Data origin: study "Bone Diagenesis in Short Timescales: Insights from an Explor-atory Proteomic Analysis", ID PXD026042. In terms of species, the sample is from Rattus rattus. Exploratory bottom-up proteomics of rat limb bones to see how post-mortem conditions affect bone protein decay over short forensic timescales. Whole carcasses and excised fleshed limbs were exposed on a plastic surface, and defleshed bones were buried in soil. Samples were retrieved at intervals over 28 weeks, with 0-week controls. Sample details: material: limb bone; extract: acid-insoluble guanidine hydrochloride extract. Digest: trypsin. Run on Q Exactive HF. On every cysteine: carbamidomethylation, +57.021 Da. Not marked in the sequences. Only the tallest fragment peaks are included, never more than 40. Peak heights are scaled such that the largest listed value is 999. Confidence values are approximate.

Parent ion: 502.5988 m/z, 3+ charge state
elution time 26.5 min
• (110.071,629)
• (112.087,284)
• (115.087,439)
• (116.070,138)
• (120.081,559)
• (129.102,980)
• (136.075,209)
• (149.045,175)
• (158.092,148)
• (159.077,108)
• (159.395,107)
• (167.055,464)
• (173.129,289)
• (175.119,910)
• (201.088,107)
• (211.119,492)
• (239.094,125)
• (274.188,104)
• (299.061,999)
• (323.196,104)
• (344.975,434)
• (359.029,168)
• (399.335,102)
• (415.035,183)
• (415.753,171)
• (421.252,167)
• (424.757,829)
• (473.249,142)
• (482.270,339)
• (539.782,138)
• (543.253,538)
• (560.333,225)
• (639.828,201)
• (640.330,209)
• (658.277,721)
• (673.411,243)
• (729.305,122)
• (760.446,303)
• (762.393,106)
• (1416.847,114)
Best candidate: ARAEDDASLRFVR (confidence 0.99)
Molecular formula: C63H104N22O21
Mass error: -0.0 ppm
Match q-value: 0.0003
Observed mass: 1504.775 Da
Peaks accounted for: 175.119: y1, 424.757: y7^2, 658.277: b6, 120.081: F immonium, 543.253: b5, 211.119: b2-NH3, 482.270: y8^2, 760.446: y6-NH3, 112.087: R-NH3 immonium, 673.411: y5-NH3, 560.333: y4-NH3, 640.330: y11^2 M+1, 639.828: y11^2, 415.753: y7-H2O^2, 421.252: y3, 158.092: y1-NH3, 539.782: y9^2, 729.305: b7, 159.077: int(AS), 201.088: int(AE), 274.188: y2